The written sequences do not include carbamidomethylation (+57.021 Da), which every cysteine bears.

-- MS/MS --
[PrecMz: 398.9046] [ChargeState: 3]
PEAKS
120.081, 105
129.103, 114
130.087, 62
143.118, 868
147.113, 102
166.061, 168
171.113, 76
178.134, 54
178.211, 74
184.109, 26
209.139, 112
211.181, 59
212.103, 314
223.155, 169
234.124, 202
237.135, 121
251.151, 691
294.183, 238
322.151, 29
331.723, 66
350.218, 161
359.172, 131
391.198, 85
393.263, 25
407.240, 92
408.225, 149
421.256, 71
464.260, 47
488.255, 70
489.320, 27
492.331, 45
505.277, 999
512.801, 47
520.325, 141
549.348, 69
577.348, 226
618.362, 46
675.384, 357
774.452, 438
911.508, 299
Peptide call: GILHVGLPNFK (99%)
Modifications: none; Theoretical neutral mass: 1193.6921 Da; Precursor error: -0.1 ppm; Intensity explained: 90%; Bond coverage: 9 of 10; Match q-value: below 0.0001; Protein: Pre-rRNA-processing protein TSR1 homolog (LOC113502382, A0A7E5WGA3); Observed mass: 1193.692 Da; Stretches of unproven order: G1-I2
Labelled peaks: {"imm F": 120.081, "y1-H2O": 129.103, "y1-NH3": 130.087, "a2": 143.118, "y1": 147.113, "b2": 171.113, "internal-PN-CO": 184.109, "internal-HV-CO": 209.139, "internal-PN": 212.103, "internal-LH-CO": 223.155, "internal-HV": 237.135, "internal-LH": 251.151, "y2": 294.183, "internal-LHV": 350.218, "internal-PNF": 359.172, "y3-NH3": 391.198, "a4": 393.263, "internal-LHVG": 407.240, "y3": 408.225, "b4": 421.256, "y4-NH3": 488.255, "a5": 492.331, "y4": 505.277, "y9^2+": 512.801, "b5": 520.325, "a6": 549.348, "b6": 577.348, "y5": 618.362, "y6": 675.384, "y7": 774.452, "y8": 911.508}

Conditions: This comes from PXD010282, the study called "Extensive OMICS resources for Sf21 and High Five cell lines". Organisms in this study: Spodoptera frugiperda and Trichoplusia ni. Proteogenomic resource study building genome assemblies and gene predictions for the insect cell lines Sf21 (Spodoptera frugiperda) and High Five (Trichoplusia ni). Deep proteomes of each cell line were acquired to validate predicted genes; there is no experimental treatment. The sample: strain: High Five; material: cells; extract: tryptic peptides, high pH reversed-phase prefractionated; method: MaxQuant Andromeda peak list, HCD FTMS. Proteolytic enzyme: trypsin. Charge deconvolution was applied to those fragments whose charge was readable.